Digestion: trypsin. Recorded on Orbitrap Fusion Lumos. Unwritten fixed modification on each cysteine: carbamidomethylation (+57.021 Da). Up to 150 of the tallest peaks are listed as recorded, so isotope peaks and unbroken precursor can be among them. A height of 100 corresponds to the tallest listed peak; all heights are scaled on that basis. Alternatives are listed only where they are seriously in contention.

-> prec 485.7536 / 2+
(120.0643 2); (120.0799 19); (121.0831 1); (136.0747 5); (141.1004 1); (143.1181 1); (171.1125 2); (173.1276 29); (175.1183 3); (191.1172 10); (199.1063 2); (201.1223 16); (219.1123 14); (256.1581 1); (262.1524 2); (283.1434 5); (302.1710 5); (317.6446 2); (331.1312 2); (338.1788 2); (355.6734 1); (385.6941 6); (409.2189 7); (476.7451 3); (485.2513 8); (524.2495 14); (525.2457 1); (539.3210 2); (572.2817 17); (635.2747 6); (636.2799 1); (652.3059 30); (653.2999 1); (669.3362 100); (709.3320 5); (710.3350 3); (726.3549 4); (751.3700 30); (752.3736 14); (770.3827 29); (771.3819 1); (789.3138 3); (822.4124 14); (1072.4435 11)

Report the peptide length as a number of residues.
The peptide is 8 residues long.

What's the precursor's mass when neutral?
969.493 Da, where the mass equals 2 times (m/z − 1.00728).

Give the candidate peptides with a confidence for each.
- SLTPSFYR	0.99

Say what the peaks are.
120.08 (imm F), 121.08 (imm F+i), 136.07 (imm Y), 171.11 (internal-TP-28), 173.13 (a2), 175.12 (y1), 199.11 (internal-TP), 201.12 (b2), 302.17 (b3), 338.18 (y2), 385.69 (y6(2+)), 476.75 (parent-18(2+)), 572.28 (y4), 652.31 (y5-17), 669.34 (y5), 770.38 (y6), 771.38 (y6+i)

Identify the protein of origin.
GH11193p (Rab18, Q9W4A0), residues 69 to 76.

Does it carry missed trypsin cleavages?
Count: 0.

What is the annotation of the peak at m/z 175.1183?
At m/z 175.1183 the ion is y1, which denotes the last residue (R), charge 1+.

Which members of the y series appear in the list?
y1, y2, y4, y5 and y6.